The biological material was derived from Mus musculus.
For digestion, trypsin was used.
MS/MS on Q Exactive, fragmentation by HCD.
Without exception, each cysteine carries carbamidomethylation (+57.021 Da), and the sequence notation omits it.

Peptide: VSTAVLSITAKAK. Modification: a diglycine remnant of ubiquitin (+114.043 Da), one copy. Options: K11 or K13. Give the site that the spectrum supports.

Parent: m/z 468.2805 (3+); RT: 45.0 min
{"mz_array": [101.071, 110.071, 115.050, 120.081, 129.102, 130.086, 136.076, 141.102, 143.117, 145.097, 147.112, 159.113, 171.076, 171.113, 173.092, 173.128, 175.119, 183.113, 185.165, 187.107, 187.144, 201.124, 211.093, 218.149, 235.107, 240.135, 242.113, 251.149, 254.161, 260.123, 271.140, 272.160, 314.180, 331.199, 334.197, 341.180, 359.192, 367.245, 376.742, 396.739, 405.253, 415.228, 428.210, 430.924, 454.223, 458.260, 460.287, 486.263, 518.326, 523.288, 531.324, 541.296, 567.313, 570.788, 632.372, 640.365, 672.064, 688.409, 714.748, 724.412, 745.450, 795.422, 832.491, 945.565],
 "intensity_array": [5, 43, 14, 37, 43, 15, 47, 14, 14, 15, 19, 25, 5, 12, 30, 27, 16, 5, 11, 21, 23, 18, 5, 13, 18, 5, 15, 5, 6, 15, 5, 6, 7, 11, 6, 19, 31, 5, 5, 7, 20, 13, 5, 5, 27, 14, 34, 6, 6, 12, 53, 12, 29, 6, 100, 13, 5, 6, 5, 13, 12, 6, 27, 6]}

The site is K11, and the peptide is written VSTAVLSITAK(+114.04)AK. The assignment to K11 agrees with y1 at 147.112 and y2 at 218.149, while the assignment to K13 does not.

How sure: 99%
Peak annotations: y1-H2O = 129.102, y1-NH3 = 130.086, y1 = 147.112, a2 = 159.113, b2 = 187.107, y2-NH3 = 201.124, y2 = 218.149, int. STA-H2O = 242.113, int. STA = 260.123, int. TAV = 272.160, a4 = 331.199, b4-H2O = 341.180, b4 = 359.192, int. TAK(+114.04) = 415.228, b5 = 458.260, y3 = 460.287, int. TAK(+114.04)A = 486.263, y4 = 531.324, y5 = 632.372, b7-H2O = 640.365, y6 = 745.450, y7 = 832.491, y8 = 945.565